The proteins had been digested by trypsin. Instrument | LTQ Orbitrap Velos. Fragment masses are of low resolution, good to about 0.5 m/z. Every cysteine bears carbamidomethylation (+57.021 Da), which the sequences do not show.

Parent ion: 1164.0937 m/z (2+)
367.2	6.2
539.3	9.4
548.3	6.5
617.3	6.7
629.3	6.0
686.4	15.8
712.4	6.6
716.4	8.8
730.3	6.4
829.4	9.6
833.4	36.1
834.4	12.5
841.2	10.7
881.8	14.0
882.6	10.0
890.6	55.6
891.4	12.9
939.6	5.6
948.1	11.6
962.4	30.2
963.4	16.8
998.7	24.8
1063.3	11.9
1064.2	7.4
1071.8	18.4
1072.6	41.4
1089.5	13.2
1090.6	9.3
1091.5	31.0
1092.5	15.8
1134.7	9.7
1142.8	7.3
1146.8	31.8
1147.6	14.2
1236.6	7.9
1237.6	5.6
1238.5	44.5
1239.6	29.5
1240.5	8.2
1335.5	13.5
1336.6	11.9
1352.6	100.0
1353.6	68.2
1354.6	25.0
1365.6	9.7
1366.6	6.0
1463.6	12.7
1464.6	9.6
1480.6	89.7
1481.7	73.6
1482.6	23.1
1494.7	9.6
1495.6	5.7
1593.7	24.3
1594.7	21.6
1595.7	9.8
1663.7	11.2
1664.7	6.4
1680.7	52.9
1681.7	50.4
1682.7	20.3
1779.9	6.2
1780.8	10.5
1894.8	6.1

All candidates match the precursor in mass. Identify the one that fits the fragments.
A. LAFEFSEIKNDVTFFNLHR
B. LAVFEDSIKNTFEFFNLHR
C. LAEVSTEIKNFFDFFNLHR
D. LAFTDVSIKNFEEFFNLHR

The answer is D. Matching b and y ions: 6 for A, 7 for B, 8 for C and 22 for D.

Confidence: almost certain
Ions assigned: 539.3 = y4; 686.4 = y5; 833.4 = y6; 962.4 = y7; 1091.5 = y8; 1238.5 = y9; 1352.6 = y10; 1480.6 = y11; 1593.7 = y12; 1680.7 = y13; 841.2 = y13^2; 1779.9 = y14; 890.6 = y14^2; 1894.8 = y15; 948.1 = y15^2; 998.7 = y16^2; 548.3 = b5; 1089.5 = b10; 1236.6 = b11; 1365.6 = b12; 1494.7 = b13; 1335.5 = y10-NH3; 1463.6 = y11-NH3; 1663.7 = y13-NH3; 629.3 = b6-H2O; 716.4 = b7-H2O; 829.4 = b8-H2O; 834.4 = y6 iso1; 963.4 = y7 iso1; 1090.6 = b10 iso1; 1092.5 = y8 iso1; 1237.6 = b11 iso1; 1239.6 = y9 iso1; 1336.6 = y10-NH3 iso1; 1353.6 = y10 iso1; 1366.6 = b12 iso1; 1464.6 = y11-NH3 iso1; 1481.7 = y11 iso1; 1495.6 = b13 iso1; 1594.7 = y12 iso1; 1664.7 = y13-NH3 iso1; 1681.7 = y13 iso1